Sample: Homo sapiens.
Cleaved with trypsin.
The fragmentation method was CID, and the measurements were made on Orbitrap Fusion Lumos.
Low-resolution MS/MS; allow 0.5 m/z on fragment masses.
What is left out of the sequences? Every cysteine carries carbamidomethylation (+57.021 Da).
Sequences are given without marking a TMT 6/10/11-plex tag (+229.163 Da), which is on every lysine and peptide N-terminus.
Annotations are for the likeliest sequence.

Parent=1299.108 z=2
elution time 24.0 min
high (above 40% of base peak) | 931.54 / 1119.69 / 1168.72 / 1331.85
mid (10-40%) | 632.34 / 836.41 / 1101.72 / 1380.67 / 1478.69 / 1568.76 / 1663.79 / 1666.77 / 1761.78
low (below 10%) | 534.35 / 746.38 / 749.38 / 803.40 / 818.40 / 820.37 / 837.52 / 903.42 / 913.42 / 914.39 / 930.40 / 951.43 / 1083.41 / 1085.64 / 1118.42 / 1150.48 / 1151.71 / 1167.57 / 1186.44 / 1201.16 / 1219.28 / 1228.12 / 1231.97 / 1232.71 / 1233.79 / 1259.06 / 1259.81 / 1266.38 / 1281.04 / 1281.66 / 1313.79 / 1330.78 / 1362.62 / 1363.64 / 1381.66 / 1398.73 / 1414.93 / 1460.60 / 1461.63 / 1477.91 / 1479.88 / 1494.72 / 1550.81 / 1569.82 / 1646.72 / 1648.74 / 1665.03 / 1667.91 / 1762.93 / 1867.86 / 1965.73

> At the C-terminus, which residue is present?
Residue: lysine (K).

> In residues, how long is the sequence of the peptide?
A total of 22 residues.

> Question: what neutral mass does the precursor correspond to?
(m/z − 1.00728) × 2 = 2596.201 Da.

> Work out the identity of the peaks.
{"y3": 534.35, "y6": 749.38, "y7": 836.41, "y8": 951.43, "y10": 1119.69, "y12": 1331.85, "y15": 1666.77, "b4": 632.34, "b5": 746.38, "b6": 803.40, "b7": 931.54, "b9": 1085.64, "b11": 1363.64, "b12": 1478.69, "b14": 1646.72, "b15": 1761.78, "y7-H2O": 818.40, "y10-H2O": 1101.72, "y12-H2O": 1313.79, "y13-H2O": 1494.72, "y15-H3PO4": 1568.76, "y15-H2O": 1648.74, "y18-H3PO4": 1867.86, "b7-H2O": 913.42, "b10-H3PO4": 1168.72, "b12-H3PO4": 1380.67, "b12-H2O": 1460.60, "b12-NH3": 1461.63, "b13-H3PO4": 1477.91, "b15-H3PO4": 1663.79, "a7": 903.42, "y7 M+1": 837.52, "b12-H3PO4 M+1": 1381.66, "b12 M+1": 1479.88, "y15 M+1": 1667.91, "b15 M+1": 1762.93}

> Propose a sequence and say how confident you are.
1) SLSDNGQPGT[+79.9663]PDPADSGGTSAK [confident, 99%]